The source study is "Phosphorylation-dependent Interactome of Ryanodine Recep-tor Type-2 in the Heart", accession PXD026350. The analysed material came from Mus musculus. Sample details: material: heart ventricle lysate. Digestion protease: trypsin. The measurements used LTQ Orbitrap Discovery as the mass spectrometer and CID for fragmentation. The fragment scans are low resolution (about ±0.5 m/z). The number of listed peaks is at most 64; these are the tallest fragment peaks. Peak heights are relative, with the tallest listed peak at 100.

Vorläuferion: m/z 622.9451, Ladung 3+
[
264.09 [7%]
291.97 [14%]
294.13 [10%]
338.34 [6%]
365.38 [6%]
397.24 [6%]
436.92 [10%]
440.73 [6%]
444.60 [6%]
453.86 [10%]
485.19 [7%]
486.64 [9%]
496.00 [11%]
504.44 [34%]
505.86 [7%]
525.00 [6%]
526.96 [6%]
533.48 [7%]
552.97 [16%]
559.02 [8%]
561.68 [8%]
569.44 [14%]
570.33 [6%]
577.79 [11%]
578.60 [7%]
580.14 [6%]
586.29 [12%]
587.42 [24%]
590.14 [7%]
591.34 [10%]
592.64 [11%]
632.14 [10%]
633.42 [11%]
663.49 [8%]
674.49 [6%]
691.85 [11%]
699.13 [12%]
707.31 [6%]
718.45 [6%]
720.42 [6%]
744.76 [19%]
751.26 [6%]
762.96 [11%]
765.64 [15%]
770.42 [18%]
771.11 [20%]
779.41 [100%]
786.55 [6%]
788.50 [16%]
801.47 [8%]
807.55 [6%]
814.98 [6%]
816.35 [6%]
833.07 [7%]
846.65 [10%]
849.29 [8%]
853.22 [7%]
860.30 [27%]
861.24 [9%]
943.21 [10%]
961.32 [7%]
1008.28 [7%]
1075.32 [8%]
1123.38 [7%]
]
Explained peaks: y3 (485.19) | y4 (632.14) | y6 (860.30) | y7 (961.32) | y8 (1075.32) | y13²⁺ (788.50) | b2 (291.97) | b8²⁺ (453.86) | b9²⁺ (504.44) | b10²⁺ (561.68) | b12²⁺ (691.85) | b13²⁺ (765.64) | b14²⁺ (846.65) | y9-H2O²⁺ (586.29) | y13-H2O²⁺ (779.41) | b8-H2O²⁺ (444.60) | a2 (264.09) | y6 13C (861.24)
Candidates: {"(+57.02)-SFGSQNNNTDIM(+15.99)FYR": "unlikely"}